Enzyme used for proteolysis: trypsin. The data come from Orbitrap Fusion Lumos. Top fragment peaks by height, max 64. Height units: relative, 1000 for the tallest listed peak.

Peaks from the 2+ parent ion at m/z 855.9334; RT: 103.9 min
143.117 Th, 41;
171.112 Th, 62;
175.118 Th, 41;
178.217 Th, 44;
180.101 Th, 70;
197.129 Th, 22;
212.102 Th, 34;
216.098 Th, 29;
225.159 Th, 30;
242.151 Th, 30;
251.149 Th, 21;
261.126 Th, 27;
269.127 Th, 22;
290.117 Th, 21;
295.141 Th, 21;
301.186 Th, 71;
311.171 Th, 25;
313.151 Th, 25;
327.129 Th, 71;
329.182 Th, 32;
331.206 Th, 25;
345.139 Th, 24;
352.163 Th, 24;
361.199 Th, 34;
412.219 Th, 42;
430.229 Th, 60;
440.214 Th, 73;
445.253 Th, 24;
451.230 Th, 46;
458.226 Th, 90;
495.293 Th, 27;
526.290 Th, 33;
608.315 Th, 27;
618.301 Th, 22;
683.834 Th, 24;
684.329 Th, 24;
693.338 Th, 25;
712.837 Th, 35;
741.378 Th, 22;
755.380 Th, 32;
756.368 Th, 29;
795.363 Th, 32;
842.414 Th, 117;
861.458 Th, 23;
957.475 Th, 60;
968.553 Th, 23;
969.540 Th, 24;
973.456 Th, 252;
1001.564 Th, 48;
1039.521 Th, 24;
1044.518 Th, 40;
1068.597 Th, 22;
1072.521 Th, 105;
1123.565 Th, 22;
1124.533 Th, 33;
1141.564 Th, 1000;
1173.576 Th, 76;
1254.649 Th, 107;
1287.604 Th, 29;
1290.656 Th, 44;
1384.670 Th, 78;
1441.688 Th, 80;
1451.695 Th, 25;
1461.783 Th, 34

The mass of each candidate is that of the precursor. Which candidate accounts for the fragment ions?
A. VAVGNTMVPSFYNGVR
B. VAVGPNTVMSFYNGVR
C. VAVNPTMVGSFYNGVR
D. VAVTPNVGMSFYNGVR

The answer is B, VAVGPNTVMSFYNGVR.

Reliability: very strong, 99%
Peak labels: 143.117 a2+; 171.112 b2+; 175.118 y1+; 295.141 internal-PNT-H2O; 313.151 internal-PNT; 331.206 y3+; 412.219 internal-PNTV; 445.253 y4+; 608.315 y5+; 683.834 y12-H2O++; 684.329 y12-NH3++; 712.837 y13-NH3++; 755.380 y6+; 842.414 y7+; 973.456 y8+; 1072.521 y9+; 1173.576 y10+; 1287.604 y11+; 1384.670 y12+; 1441.688 y13+